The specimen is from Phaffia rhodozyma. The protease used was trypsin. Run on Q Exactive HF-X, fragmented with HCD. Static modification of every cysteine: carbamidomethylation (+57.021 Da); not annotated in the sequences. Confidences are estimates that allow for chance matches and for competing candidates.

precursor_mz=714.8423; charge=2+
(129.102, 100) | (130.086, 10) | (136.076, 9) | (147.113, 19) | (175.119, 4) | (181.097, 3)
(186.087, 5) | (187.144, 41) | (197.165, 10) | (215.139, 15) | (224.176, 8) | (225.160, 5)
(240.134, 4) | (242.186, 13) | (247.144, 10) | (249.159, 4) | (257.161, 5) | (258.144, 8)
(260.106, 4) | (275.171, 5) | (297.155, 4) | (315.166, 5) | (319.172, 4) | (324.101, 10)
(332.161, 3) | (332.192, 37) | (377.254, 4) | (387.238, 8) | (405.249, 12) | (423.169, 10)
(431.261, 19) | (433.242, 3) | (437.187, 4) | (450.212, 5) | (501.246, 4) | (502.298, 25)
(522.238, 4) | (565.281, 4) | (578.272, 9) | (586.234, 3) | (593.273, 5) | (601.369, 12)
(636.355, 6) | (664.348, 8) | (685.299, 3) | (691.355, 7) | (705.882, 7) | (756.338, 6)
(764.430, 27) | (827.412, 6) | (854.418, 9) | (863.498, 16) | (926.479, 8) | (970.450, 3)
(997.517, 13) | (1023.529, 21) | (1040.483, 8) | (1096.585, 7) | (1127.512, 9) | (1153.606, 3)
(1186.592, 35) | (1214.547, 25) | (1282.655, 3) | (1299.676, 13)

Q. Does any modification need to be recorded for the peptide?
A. None to report.

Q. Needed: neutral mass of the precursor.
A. Using (m/z − 1.00728) × 2, the mass is 1427.670 Da.

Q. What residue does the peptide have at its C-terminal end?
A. Arginine, symbol R.

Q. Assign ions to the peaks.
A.
y1 175.119
y3 319.172
y4 450.212
y5 578.272
y6 691.355
y7 854.418
y9 1040.483
y10 1127.512
y11 1214.547
b2 215.139
a2 187.144
Imm-Y 136.076

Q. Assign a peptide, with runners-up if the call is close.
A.
1) TLSSGEYIQMSGR [0.99]

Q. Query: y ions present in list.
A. y1, y3, y4, y5, y6, y7, y9, y10 and y11.

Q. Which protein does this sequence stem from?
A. Antiviral helicase (A0A0F7SJY4), residues 562 to 574.

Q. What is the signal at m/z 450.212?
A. m/z 450.212 is assigned as y4, that is, the last 4 residues (MSGR), charge 1+.

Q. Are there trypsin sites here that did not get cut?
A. Missed cleavages: none.